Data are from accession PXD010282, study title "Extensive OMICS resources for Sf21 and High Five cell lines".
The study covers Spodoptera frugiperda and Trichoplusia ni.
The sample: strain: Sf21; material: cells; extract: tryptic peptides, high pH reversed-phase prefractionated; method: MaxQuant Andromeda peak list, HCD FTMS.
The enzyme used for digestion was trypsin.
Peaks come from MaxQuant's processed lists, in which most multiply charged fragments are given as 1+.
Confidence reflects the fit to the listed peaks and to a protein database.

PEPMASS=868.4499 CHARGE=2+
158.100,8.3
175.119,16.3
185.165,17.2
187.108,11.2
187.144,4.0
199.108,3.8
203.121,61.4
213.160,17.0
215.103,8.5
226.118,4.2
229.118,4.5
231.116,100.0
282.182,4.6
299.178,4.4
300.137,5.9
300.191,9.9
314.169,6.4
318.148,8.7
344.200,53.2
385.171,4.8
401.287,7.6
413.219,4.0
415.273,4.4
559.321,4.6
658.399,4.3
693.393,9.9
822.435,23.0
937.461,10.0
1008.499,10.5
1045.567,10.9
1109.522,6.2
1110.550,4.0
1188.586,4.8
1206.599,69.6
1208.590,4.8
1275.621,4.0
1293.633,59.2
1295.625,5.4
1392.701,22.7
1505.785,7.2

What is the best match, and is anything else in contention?
MVLVSPTADEYELLR
Match probability: 99%
Runners-up: none

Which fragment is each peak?
175.119	y1
401.287	y3
693.393	y5
822.435	y6
937.461	y7
1008.499	y8
1206.599	y10
1293.633	y11
1392.701	y12
1505.785	y13
231.116	b2
344.200	b3
1188.586	y10-H2O
1275.621	y11-H2O
203.121	a2
185.165	int. VL-CO
187.108	int. VS
199.108	int. PT
213.160	int. VL
282.182	int. LVS-H2O
300.191	int. LVS
385.171	int. PTAD

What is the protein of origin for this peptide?
GTP-binding protein 1 (LOC118266864, A0A9R0D0S0, Spodoptera frugiperda), residues 34 to 48; the same sequence is also encoded elsewhere (other genes: 1).

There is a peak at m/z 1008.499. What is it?
The annotation at m/z 1008.499 is y8, which stands for the last 8 residues (ADEYELLR), charge 1+.